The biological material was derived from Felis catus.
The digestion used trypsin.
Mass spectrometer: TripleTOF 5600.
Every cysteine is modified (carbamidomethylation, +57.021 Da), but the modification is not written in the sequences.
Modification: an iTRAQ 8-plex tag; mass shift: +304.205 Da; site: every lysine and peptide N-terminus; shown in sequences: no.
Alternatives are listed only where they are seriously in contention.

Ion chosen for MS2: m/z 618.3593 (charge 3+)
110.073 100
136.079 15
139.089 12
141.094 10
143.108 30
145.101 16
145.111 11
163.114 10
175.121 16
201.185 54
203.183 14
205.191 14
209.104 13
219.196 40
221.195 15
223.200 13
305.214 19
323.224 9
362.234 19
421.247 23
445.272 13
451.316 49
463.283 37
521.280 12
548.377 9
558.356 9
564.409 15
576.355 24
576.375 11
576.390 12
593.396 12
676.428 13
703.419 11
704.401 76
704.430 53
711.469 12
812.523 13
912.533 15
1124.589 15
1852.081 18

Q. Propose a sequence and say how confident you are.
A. GTLQHAETFLK
How sure: very high

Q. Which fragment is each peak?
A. 110.073 (imm(H)) | 209.104 (internal-HA) | 305.214 (intact tag) | 362.234 (b1) | 421.247 (b5++) | 445.272 (b2-H2O) | 451.316 (y1) | 463.283 (b2) | 521.280 (b7++) | 548.377 (a3) | 558.356 (b3-H2O) | 564.409 (y2) | 576.375 (b3) | 676.428 (a4) | 704.430 (b4) | 711.469 (y3) | 812.523 (y4) | 912.533 (b6) | 1124.589 (b8-H2O)

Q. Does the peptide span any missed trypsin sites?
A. It has none.

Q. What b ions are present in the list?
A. b1, b2, b3, b4, b5, b6 and b7.

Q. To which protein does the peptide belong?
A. Cystathionine gamma-lyase (CTH, A0ABI7Y2U1), residues 320 to 330.

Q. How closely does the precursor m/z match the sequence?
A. A theoretical m/z of 618.3629 puts the error at -5.8 ppm.